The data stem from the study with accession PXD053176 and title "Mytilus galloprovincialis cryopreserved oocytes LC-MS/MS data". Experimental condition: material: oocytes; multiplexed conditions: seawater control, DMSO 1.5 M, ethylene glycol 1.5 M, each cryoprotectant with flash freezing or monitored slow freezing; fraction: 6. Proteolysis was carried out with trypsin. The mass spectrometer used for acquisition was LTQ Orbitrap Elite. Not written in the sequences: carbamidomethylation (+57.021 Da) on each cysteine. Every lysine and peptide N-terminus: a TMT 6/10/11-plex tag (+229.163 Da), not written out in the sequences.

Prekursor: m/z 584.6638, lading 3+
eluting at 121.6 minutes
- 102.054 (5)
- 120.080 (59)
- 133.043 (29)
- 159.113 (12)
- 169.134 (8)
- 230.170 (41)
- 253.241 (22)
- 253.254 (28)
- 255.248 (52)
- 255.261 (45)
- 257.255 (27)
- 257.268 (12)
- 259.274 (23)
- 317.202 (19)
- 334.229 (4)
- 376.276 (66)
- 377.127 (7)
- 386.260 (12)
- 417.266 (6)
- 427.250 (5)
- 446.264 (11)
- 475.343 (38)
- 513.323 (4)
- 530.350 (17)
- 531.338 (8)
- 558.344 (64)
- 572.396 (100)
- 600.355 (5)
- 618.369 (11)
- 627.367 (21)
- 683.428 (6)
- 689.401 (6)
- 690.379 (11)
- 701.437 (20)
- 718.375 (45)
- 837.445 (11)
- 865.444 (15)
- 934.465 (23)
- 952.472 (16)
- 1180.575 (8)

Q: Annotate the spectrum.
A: 102.054: Imm-E | 120.080: Imm-F | 133.043: Imm-C(cam) | 230.170: cleaved tag | 317.202: b1 | 376.276: y1 | 417.266: a2 | 427.250: b2-H2O | 475.343: y2 | 530.350: a3 | 558.344: b3 | 572.396: y3 | 683.428: y4-H2O | 690.379: a4 | 701.437: y4 | 718.375: b4 | 837.445: a5 | 865.444: b5 | 934.465: b6-H2O | 952.472: b6 | 1180.575: b8

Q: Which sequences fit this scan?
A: SQICFSVEPVK
Match confidence: near certain, 99%

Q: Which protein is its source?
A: Vitellogenin (MGAL_10B083961, A0A8B6F3S5), residues 2475 to 2485.